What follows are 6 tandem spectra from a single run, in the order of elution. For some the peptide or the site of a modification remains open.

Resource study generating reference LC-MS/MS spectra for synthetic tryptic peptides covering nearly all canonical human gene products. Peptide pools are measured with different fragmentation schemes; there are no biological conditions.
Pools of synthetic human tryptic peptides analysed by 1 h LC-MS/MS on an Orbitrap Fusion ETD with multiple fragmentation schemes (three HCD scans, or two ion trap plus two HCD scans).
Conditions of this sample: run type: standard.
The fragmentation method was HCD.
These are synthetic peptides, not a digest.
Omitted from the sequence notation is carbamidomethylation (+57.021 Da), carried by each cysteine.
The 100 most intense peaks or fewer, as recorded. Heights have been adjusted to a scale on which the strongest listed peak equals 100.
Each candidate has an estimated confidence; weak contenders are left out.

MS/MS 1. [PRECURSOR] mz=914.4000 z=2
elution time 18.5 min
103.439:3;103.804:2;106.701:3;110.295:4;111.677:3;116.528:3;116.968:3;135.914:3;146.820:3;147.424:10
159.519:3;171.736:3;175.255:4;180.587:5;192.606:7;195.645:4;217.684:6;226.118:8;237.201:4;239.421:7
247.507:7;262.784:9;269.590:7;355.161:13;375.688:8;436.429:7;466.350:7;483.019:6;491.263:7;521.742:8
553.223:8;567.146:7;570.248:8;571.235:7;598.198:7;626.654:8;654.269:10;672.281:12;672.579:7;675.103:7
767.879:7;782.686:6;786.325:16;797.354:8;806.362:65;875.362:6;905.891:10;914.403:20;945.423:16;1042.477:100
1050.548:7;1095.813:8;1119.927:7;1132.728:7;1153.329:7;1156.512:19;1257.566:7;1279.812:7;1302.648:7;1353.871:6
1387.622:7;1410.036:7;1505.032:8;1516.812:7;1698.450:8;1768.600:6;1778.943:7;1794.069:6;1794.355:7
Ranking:
#1 ESPQETNPPGESEEAAR (good)
Theoretical neutral mass: 1826.7919 Da | Mass error: -3.5 ppm | Matched intensity: 52%
Assigned peaks:
- internal-PQ, 226.12
- internal-PQE, 355.16
- y(10)++, 521.74
- b(5)-H2O, 553.22
- y(11)-NH3++, 570.25
- b(5), 571.24
- b(6)-H2O, 654.27
- b(6), 672.28
- b(7), 786.33
- y(15)-H2O++, 797.35
- y(15)++, 806.36
- parent-NH3++, 905.89
- parent++, 914.40
- y(9), 945.42
- y(10), 1042.48
- y(11), 1156.51
- y(12), 1257.57

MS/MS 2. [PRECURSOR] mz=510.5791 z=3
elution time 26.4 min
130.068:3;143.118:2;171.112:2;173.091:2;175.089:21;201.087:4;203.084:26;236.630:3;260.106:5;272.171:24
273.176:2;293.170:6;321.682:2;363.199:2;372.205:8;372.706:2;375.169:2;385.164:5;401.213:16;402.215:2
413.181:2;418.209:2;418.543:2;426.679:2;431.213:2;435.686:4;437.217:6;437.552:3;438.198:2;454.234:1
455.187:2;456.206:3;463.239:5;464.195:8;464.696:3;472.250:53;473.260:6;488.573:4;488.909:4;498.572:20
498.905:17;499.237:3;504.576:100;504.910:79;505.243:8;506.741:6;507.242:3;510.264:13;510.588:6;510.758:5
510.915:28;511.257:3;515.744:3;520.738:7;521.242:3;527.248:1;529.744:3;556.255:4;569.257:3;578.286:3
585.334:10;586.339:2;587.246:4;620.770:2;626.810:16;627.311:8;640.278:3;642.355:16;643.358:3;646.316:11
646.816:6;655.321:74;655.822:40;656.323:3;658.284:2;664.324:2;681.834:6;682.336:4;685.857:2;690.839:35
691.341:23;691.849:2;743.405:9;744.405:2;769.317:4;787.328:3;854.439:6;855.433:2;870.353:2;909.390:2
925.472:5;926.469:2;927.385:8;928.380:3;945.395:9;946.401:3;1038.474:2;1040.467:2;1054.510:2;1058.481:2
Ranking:
#1 MAGPTEAETGLAEPR (firm)
Theoretical neutral mass: 1528.7192 Da | Mass error: -2.4 ppm | Matched intensity: 75%
Assigned peaks:
- internal-GL-CO, 143.12
- internal-GL, 171.11
- internal-EA-CO, 173.09
- a(2), 175.09
- internal-EA, 201.09
- b(2), 203.08
- y(4)++, 236.63
- b(3), 260.11
- y(2), 272.17
- y(2) 13C, 273.18
- y(5)++, 293.17
- y(6)++, 321.68
- y(7)-H2O++, 363.20
- y(7)++, 372.21
- y(7)++ 13C, 372.71
- y(3), 401.21
- y(3) 13C, 402.22
- y(4)-H2O, 454.23
- y(9)-H2O++, 463.24
- y(4), 472.25
- parent-H2O+++, 504.58
- parent-H2O+++ 13C, 504.91
- parent-H2O+++ 13C2, 505.24
- y(11)-H2O++, 578.29
- y(5), 585.33
- y(5) 13C, 586.34
- b(6), 587.25
- y(12)-H2O++, 626.81
- y(12)-H2O++ 13C, 627.31
- b(7)-H2O, 640.28
- y(6), 642.36
- y(6) 13C, 643.36
- y(13)-H2O++, 655.32
- y(13)-H2O++ 13C, 655.82
- y(13)-H2O++ 13C2, 656.32
- b(7), 658.28
- y(13)++, 664.32
- y(14)-H2O++, 690.84
- y(14)-H2O++ 13C, 691.34
- y(14)-H2O++ 13C2, 691.85
- y(7), 743.41
- y(7) 13C, 744.41
- b(8)-H2O, 769.32
- b(8), 787.33
- y(8)-H2O, 854.44
- y(9)-H2O, 925.47
- y(9)-H2O 13C, 926.47
- b(10)-H2O, 927.39
- b(10)-H2O 13C, 928.38
- b(10), 945.40
- b(10) 13C, 946.40
- b(11)-H2O, 1040.47
- y(10)-H2O, 1054.51
- b(11), 1058.48

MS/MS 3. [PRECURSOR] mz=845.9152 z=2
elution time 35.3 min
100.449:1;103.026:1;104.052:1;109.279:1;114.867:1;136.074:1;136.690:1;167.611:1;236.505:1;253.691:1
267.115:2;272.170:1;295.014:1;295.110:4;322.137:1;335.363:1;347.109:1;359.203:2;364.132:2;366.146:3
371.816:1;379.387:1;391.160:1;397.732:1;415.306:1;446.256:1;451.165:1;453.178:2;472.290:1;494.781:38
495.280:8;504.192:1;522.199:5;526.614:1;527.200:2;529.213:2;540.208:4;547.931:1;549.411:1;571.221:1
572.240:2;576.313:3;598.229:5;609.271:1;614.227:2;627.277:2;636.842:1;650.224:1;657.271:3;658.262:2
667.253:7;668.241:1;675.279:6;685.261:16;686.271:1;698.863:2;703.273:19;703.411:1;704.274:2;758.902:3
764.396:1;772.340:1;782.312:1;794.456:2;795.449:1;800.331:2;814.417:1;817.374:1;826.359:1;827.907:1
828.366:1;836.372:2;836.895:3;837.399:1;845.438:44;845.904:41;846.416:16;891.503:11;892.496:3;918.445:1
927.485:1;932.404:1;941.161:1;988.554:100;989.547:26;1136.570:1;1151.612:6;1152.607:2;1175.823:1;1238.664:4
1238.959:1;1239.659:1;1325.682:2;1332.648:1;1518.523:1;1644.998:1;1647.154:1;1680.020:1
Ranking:
#1 MYASSYPPPPQLSPR (firm)
Theoretical neutral mass: 1689.8185 Da | Mass error: -1.6 ppm | Matched intensity: 56%
Assigned peaks:
- imm(M), 104.05
- imm(Y), 136.07
- a(2), 267.12
- y(2), 272.17
- b(2), 295.11
- internal-YAS, 322.14
- y(3), 359.20
- b(3), 366.15
- y(7)++, 397.73
- y(8)++, 446.26
- b(4), 453.18
- y(4), 472.29
- y(9)++, 494.78
- y(9)++ 13C, 495.28
- b(5)-H2O, 522.20
- b(5), 540.21
- y(10)++, 576.31
- a(6), 675.28
- b(6)-H2O, 685.26
- y(13)++, 698.86
- b(6), 703.27
- b(6) 13C, 704.27
- b(7)-H2O, 782.31
- y(7), 794.46
- b(7), 800.33
- parent-H2O++, 836.90
- parent-H2O++ 13C, 837.40
- y(8), 891.50
- y(9), 988.55
- y(10), 1151.61
- y(10) 13C, 1152.61
- y(11), 1238.66
- y(11) 13C, 1239.66
- y(12), 1325.68
- b(12), 1332.65

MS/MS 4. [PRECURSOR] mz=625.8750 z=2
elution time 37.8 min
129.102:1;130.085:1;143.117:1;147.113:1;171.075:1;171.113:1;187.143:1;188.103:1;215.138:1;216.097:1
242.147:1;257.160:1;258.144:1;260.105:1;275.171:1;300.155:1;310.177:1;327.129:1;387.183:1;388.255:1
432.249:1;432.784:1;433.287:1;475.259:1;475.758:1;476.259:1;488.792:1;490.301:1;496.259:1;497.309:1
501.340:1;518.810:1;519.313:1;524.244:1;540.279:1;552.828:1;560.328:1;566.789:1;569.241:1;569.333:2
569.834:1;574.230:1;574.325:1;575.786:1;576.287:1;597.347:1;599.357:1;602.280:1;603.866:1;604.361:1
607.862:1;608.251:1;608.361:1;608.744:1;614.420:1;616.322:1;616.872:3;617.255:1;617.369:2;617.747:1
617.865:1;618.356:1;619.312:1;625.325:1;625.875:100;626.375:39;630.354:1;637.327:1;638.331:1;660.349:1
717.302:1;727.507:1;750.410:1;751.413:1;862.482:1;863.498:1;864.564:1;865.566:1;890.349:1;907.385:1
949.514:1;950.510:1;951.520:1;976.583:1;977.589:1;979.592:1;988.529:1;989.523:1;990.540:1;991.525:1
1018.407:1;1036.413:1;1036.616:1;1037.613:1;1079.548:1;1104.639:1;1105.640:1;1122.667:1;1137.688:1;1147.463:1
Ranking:
#1 ITGDHLILLQK (firm)
Theoretical neutral mass: 1249.7394 Da | Mass error: -3.2 ppm | Matched intensity: 95%
Assigned peaks:
- y(1)-H2O, 129.10
- y(1)-NH3, 130.09
- y(1), 147.11
- a(2), 187.14
- b(2), 215.14
- internal-LQ, 242.15
- y(2)-H2O, 257.16
- y(2)-NH3, 258.14
- y(2), 275.17
- b(4), 387.18
- y(3), 388.26
- b(8)++, 432.25
- y(7)++, 432.78
- y(7)++ 13C, 433.29
- b(9)++, 488.79
- y(8)++, 490.30
- y(4), 501.34
- y(9)++, 518.81
- y(9)++ 13C, 519.31
- b(5), 524.24
- b(10)++, 552.83
- y(10)-H2O++, 560.33
- y(10)++, 569.33
- y(10)++ 13C, 569.83
- y(5), 614.42
- parent-H2O++, 616.87
- parent-H2O++ 13C, 617.37
- b(6)-H2O, 619.31
- parent++, 625.88
- parent++ 13C, 626.38
- b(6), 637.33
- b(6) 13C, 638.33
- y(6), 727.51
- b(7), 750.41
- b(7) 13C, 751.41
- b(8), 863.50
- y(7), 864.56
- y(7) 13C, 865.57
- b(9), 976.58
- b(9) 13C, 977.59
- y(8), 979.59
- y(9), 1036.62
- y(9) 13C, 1037.61
- b(10), 1104.64
- b(10) 13C, 1105.64

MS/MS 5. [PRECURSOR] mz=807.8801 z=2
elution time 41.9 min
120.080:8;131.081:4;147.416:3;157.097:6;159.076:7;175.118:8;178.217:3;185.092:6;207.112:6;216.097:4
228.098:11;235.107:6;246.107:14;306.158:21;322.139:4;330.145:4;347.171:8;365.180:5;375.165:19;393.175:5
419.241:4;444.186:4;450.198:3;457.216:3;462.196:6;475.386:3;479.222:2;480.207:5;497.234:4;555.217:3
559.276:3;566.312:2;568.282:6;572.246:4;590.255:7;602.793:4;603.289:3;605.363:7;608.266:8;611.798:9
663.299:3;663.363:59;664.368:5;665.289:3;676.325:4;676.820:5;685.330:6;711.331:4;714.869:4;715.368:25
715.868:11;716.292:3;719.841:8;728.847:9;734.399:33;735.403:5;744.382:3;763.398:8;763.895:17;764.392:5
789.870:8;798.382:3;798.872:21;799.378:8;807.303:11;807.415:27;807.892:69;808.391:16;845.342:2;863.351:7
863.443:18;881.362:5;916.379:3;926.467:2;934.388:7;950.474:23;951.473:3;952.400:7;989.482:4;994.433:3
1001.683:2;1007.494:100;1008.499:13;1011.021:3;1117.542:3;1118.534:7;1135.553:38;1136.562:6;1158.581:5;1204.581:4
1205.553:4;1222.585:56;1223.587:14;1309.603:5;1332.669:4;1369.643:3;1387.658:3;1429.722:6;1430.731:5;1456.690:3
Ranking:
#1 SASFSQGSEAPFIMR (firm)
Theoretical neutral mass: 1613.7508 Da | Mass error: -3.2 ppm | Matched intensity: 68%
Assigned peaks:
- imm(F), 120.08
- a(2), 131.08
- b(2), 159.08
- y(1), 175.12
- internal-SF-CO, 207.11
- internal-SQ, 216.10
- b(3)-H2O, 228.10
- internal-SF, 235.11
- b(3), 246.11
- y(2), 306.16
- internal-SFS, 322.14
- a(4), 365.18
- b(4)-H2O, 375.17
- b(4), 393.18
- y(3), 419.24
- internal-SFSQ, 450.20
- b(5)-H2O, 462.20
- b(5), 480.21
- y(10)-H2O++, 559.28
- y(4), 566.31
- y(10)++, 568.28
- b(6)-H2O, 590.26
- y(11)-H2O++, 602.79
- b(6), 608.27
- y(11)++, 611.80
- y(5), 663.36
- y(5) 13C, 664.37
- b(7), 665.29
- y(12)-H2O++, 676.33
- y(12)-NH3++, 676.82
- y(12)++, 685.33
- y(13)-H2O++, 719.84
- y(13)++, 728.85
- y(6), 734.40
- y(6) 13C, 735.40
- parent-H2O++, 798.87
- parent-H2O++ 13C, 799.38
- b(9)-H2O, 863.35
- y(7), 863.44
- b(9), 881.36
- b(10)-H2O, 934.39
- y(8), 950.47
- y(8) 13C, 951.47
- b(10), 952.40
- y(9)-H2O, 989.48
- y(9), 1007.49
- y(9) 13C, 1008.50
- y(10)-H2O, 1117.54
- y(10)-NH3, 1118.53
- y(10), 1135.55
- y(10) 13C, 1136.56
- y(11)-H2O, 1204.58
- y(11)-NH3, 1205.55
- y(11), 1222.59
- y(11) 13C, 1223.59
- b(13), 1309.60
- y(12), 1369.64
- y(13), 1456.69

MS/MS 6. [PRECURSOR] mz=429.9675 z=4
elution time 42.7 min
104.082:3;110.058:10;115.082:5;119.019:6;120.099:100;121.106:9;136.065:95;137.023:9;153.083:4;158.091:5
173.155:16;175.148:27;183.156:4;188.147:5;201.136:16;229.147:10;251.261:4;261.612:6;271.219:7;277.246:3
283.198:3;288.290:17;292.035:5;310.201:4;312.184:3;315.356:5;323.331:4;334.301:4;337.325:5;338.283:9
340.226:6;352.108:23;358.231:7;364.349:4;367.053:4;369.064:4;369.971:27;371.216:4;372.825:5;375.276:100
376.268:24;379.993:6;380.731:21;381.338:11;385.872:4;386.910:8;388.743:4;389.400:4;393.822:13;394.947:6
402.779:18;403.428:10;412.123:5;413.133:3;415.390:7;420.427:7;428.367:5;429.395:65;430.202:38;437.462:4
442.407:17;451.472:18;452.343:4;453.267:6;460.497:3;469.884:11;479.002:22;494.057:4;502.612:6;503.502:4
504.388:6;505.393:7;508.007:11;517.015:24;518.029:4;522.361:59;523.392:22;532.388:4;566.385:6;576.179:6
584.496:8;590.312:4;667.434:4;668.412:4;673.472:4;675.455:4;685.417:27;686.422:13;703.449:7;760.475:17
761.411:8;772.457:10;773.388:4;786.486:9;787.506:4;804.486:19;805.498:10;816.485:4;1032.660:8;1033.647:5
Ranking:
#1 LDSHLHTPMYFSIR (tentative)
Assigned peaks:
- y(1)-NH3, 158.09